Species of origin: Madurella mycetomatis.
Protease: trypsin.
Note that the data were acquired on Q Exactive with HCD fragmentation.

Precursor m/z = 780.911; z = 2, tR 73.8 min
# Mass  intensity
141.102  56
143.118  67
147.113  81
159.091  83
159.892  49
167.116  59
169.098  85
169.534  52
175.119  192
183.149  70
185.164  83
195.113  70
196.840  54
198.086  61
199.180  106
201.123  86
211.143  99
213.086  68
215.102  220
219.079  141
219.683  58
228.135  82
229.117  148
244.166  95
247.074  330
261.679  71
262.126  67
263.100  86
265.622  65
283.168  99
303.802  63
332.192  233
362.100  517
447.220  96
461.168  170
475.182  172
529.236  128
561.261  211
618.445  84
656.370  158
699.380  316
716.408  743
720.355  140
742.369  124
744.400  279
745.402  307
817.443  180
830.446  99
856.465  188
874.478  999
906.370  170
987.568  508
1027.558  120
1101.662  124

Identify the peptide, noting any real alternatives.
VDMDLIGTPPFTVR (confidence 99%)

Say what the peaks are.
m/z 175.119: y1
m/z 215.102: b2
m/z 362.100: internal DMD
m/z 461.168: b4
m/z 475.182: internal DMDL
m/z 699.380: y6-NH3
m/z 716.408: y6
m/z 856.465: y8-H2O
m/z 874.478: y8
m/z 987.568: y9

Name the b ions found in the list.
b2 and b4.

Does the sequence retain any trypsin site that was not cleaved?
No.

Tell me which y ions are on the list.
y1, y6, y8 and y9.

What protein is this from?
Titin (MMYC01_204004, A0A175W3K0), residues 586 to 599.